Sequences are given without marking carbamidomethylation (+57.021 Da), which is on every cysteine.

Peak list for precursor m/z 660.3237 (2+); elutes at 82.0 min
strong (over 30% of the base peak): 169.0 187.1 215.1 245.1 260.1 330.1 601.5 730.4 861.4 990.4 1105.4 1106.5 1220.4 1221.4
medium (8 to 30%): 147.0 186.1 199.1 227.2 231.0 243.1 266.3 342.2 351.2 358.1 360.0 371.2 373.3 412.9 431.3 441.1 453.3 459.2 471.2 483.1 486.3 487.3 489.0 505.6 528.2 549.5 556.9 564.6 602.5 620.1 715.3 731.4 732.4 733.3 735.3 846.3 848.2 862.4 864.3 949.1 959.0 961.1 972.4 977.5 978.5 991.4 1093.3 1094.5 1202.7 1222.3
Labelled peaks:
y1	147.0
a2	187.1
b2	215.1
y2-NH3	243.1
y2	260.1
b3	330.1
y3	373.3
y7^2 or a4	431.3
b4-H2O	441.1
b4	459.2
y4	486.3
y5	601.5
y5 M+1	602.5
y6	730.4
y6 M+1	731.4
y7	861.4
y7 M+1	862.4
y8-H2O	972.4
y8	990.4
y8 M+1	991.4
y9	1105.4
y9 M+1	1106.5
y10	1220.4
y10 M+1	1221.4
Candidate: VDDEMEDLLLK
Conf.: confident, 99%
Mods: none; Calculated mass: 1318.6326 Da; Cleavages seen: 10 of 10; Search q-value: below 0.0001; Organism: Filifactor alocis; Observed mass: 1318.633 Da; Order not shown by the fragments: none

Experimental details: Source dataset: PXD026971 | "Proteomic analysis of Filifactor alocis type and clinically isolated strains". Sample origin: Filifactor alocis. Sample details: material: cells; medium: fastidious anaerobe agar; time: 3 days; extract: tryptic digest (PreOmics iST). Digestion was done with trypsin. Instrument = Orbitrap Fusion; fragmentation = HCD. MS2 resolution: low (0.5 m/z tolerance).